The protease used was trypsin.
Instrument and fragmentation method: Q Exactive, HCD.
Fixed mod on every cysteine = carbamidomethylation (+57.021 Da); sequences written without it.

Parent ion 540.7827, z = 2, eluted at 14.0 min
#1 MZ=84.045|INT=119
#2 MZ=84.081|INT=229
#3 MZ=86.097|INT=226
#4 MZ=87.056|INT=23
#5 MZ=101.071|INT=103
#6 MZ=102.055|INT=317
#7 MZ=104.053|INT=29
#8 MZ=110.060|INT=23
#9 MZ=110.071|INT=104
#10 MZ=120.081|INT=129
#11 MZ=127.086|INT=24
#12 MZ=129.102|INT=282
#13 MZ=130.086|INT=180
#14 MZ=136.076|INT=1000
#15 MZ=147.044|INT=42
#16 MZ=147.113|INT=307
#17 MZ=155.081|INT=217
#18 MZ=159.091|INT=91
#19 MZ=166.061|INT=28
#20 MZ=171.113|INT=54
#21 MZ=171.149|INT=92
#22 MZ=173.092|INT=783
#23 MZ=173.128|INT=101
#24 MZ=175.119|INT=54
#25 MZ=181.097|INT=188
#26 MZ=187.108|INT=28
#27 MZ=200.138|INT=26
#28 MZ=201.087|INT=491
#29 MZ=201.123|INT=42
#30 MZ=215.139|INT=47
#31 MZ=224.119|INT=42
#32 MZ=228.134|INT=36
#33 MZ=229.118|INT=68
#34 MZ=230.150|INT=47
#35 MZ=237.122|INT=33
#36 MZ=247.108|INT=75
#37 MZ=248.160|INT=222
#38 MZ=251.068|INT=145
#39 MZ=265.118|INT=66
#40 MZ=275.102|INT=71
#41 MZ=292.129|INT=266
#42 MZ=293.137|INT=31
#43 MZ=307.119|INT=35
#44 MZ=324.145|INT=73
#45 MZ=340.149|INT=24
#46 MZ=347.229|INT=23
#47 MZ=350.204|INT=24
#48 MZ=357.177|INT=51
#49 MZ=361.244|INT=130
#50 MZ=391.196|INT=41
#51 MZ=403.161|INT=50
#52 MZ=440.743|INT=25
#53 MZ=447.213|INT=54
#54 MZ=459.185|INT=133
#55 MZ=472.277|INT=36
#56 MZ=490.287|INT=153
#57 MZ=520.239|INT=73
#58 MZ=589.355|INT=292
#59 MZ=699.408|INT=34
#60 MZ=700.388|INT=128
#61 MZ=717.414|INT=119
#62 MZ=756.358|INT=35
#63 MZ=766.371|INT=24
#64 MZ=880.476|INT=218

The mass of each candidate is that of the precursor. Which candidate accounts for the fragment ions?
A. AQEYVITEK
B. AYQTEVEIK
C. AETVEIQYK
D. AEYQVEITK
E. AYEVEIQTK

D

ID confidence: 0.99
Fragment assignments: 147.113: y1 | 248.160: y2 | 361.244: y3 | 490.287: y4 | 589.355: y5 | 717.414: y6 | 880.476: y7 | 440.743: y7++ | 201.087: b2 | 129.102: y1-H2O | 130.086: y1-NH3 | 230.150: y2-H2O | 472.277: y4-H2O | 699.408: y6-H2O | 700.388: y6-NH3 | 350.204: y6-H2O++ | 173.092: a2 | 200.138: QV-CO internal | 201.123: VE-CO internal | 215.139: IT internal | 228.134: QV internal | 229.118: VE internal | 292.129: YQ internal | 357.177: QVE internal | 391.196: YQV internal | 520.239: EYQV internal | 84.045: immonium E-H2O | 84.081: immonium K-NH3 | 86.097: immonium L/I | 101.071: immonium Q | 102.055: immonium E | 136.076: immonium Y